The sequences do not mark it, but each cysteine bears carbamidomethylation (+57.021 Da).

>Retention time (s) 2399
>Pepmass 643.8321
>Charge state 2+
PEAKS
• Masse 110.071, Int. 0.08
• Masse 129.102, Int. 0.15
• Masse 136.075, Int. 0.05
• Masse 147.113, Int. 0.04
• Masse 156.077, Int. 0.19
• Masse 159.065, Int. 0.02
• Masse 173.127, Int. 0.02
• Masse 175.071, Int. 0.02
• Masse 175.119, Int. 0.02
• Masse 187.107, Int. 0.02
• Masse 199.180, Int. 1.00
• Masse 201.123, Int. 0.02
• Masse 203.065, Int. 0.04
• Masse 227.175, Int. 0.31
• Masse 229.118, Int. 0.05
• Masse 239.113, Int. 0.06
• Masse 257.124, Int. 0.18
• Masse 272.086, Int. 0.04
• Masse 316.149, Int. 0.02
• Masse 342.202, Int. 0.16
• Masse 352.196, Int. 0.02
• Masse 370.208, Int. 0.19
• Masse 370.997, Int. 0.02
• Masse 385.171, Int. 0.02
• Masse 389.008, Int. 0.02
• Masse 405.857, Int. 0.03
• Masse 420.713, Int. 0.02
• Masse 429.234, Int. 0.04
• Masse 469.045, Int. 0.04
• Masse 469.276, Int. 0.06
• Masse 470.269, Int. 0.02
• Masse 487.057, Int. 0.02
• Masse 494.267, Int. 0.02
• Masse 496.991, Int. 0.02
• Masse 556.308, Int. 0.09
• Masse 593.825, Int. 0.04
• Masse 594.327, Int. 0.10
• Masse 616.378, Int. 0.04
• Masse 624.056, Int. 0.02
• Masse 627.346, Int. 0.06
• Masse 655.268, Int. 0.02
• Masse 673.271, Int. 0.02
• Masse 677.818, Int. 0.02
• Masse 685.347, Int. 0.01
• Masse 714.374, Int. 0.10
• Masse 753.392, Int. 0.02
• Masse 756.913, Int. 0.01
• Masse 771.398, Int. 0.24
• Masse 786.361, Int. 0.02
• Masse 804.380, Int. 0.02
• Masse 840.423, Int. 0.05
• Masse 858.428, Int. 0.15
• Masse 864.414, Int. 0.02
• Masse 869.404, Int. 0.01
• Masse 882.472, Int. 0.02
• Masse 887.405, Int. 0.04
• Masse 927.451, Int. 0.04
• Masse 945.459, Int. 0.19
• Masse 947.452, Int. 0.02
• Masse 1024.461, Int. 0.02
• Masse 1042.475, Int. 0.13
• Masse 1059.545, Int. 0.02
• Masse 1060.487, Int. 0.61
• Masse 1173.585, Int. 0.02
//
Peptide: LIDSSGSASVLTH
Probability: 0.99
Alternative assignments: n/a
Modified residues: none; Molecular formula: C54H91N15O21; Calculated monoisotopic mass: 1285.6514 Da; Share of listed intensity explained: 80%; Protein match: Oxysterol-binding protein-related protein 9 (OSBPL9, Q96SU4); Measured neutral mass: 1285.650 Da
Interpreted peaks:
110.07  Imm-H
156.08  y1
175.07  int(SS)
187.11  int(SV)
199.18  a2
201.12  int(ID-CO)
203.07  int(DS)
227.18  b2
229.12  int(ID)
239.11  y2-H2O
257.12  y2
316.15  int(IDS)
342.20  b3
352.20  y3-H2O
370.21  y3
420.71  y9-H2O(2+)
429.23  b4
469.28  y4
556.31  y5
627.35  y6
714.37  y7
753.39  y8-H2O
771.40  y8
840.42  y9-H2O
858.43  y9
927.45  y10-H2O
945.46  y10
1042.48  y11-H2O
1060.49  y11

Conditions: The analysed material came from Homo sapiens. Note that fragmentation was by HCD.